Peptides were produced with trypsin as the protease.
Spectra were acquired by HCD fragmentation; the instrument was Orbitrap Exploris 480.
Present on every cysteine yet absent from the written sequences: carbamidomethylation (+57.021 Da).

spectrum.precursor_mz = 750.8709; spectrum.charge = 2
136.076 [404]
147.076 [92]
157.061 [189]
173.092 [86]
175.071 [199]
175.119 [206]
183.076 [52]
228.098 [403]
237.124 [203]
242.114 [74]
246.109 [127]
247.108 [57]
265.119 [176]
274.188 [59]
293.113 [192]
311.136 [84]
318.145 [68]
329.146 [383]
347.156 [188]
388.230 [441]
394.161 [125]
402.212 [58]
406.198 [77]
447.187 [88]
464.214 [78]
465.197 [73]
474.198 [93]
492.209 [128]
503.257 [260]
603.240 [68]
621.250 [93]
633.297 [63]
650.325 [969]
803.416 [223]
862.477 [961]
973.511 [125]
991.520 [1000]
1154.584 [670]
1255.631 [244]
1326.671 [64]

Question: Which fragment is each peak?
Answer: imm. Y at 136.08, a2 at 147.08, b2-18 at 157.06, int. AT at 173.09, b2 at 175.07, y1 at 175.12, b3-18 at 228.10, int. TY-28 at 237.12, b3 at 246.11, int. TY-18 at 247.11, int. TY at 265.12, y2 at 274.19, int. YE at 293.11, b4-18 at 329.15, b4 at 347.16, y3 at 388.23, int. TYE at 394.16, int. YEL at 406.20, int. ATYE at 465.20, b5-18 at 492.21, y4 at 503.26, b6-18 at 621.25, y5-17 at 633.30, y5 at 650.33, y7 at 862.48, y8-18 at 973.51, y8 at 991.52, y9 at 1154.58, y10 at 1255.63, y11 at 1326.67

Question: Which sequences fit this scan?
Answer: SSATYELVFDNVR [99%]

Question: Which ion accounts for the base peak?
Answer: The ion observed at m/z 991.520 is y8. It represents the last 8 residues (ELVFDNVR), charge 1+.